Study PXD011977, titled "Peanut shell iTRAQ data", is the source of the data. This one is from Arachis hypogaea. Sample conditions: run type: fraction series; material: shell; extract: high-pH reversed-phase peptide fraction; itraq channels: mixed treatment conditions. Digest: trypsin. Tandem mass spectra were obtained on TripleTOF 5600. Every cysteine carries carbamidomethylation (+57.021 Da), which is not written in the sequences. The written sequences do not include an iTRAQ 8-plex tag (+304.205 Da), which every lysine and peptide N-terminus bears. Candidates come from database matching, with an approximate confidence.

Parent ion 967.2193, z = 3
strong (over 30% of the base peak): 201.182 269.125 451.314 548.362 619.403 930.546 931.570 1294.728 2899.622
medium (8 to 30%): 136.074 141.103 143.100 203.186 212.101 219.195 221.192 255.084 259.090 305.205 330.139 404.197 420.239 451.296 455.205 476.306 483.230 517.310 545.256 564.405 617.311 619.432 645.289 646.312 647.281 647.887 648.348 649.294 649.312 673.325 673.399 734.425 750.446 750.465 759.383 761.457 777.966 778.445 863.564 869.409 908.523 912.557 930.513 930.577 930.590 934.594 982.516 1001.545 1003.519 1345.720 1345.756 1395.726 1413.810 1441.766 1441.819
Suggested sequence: KVDVEDFLPAENAIDAIK - firm, 99%
Mods: only the fixed ones; Precursor mass error: -3.8 ppm; Bonds covered: 9 of 17; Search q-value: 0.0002; Observed mass: 2898.636 Da; Order not shown by the fragments: K1-D3, V4-D6, P9-N12, D15-A16
Peaks accounted for:
  451.31 y1
  1294.73 b6
  1441.82 b7
  1345.76 y10
  750.47 y4
  647.89 b6(2+)
  777.97 b8(2+)
  564.41 y2
  934.59 y6
  476.31 b3(2+)
  863.56 y5